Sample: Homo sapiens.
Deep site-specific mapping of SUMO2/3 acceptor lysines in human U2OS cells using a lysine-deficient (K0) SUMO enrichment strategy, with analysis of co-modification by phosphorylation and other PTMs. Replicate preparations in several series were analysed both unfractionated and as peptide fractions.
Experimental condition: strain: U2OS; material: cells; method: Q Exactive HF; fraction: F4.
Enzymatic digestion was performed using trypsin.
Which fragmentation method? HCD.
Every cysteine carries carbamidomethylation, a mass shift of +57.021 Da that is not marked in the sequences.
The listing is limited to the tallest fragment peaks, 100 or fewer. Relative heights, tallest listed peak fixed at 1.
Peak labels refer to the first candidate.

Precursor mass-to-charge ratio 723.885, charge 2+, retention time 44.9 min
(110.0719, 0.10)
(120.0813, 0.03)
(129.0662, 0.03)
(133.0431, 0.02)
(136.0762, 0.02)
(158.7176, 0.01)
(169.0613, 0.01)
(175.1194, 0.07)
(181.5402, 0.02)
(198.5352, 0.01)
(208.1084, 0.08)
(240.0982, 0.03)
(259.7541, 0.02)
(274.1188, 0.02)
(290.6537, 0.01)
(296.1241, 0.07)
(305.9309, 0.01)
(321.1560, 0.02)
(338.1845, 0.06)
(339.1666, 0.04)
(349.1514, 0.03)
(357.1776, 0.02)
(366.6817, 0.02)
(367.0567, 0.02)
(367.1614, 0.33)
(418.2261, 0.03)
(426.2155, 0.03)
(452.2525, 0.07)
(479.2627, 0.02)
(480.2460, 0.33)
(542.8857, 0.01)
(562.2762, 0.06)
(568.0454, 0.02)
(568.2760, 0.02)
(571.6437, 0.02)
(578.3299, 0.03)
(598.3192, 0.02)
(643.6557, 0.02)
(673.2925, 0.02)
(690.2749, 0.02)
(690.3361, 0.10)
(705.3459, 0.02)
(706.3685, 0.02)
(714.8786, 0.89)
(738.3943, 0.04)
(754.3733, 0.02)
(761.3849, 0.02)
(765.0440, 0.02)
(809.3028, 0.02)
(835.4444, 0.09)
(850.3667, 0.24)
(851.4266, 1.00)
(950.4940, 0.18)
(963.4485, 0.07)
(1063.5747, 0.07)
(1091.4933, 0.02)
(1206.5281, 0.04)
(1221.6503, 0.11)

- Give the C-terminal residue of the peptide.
  Arginine (R)

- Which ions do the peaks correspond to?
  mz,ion
175.1194,y1
338.1845,y2
568.2760,y4
754.3733,y6
851.4266,y7
426.2155,y7^2
950.4940,y8
1063.5747,y9
1221.6503,y11
321.1560,y2-NH3
208.1084,b2-H2O
296.1241,b3-NH3
367.1614,b4-NH3
479.2627,b5-H2O
480.2460,b5-NH3
578.3299,b6-H2O
714.8786,precursor-H2O^2
136.0762,immonium Y

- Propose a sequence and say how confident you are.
  QPSALVPSVTEYR, high

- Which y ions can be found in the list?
  y1, y2, y4, y6, y7, y8, y9 and y11.